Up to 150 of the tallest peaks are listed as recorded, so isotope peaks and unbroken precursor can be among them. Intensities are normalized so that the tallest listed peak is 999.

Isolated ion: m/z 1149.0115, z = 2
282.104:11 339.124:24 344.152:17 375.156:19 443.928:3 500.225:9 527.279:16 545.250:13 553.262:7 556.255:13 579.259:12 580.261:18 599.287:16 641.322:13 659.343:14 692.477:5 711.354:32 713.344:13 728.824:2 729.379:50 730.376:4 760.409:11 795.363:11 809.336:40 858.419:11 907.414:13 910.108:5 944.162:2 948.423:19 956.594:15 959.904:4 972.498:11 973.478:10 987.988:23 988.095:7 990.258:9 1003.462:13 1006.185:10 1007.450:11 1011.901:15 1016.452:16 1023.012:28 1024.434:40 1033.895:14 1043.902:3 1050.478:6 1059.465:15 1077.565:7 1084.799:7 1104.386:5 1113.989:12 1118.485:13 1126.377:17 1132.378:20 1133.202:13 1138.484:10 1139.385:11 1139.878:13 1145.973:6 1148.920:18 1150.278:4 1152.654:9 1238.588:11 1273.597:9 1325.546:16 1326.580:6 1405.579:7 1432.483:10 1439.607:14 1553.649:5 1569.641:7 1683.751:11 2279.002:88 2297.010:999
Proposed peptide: AAGDTTVIENSDVSQETESSEK (confidence 60%)
Peak identities:
- 579.26: y5
- 711.35: b8-H2O
- 729.38: b8
- 730.38: b8 13C
- 809.34: y7
- 858.42: b9
- 1024.43: y9
- 1273.60: b13
- 1325.55: y12
- 1439.61: y13
- 2297.01: p

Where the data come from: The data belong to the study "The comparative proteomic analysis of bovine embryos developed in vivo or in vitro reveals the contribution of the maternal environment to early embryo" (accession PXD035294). The sample is from Bos taurus. Sample conditions: material: pool of 4 embryos; time: 8-12 cell stage. The digest was prepared with trypsin. Data acquired on timsTOF.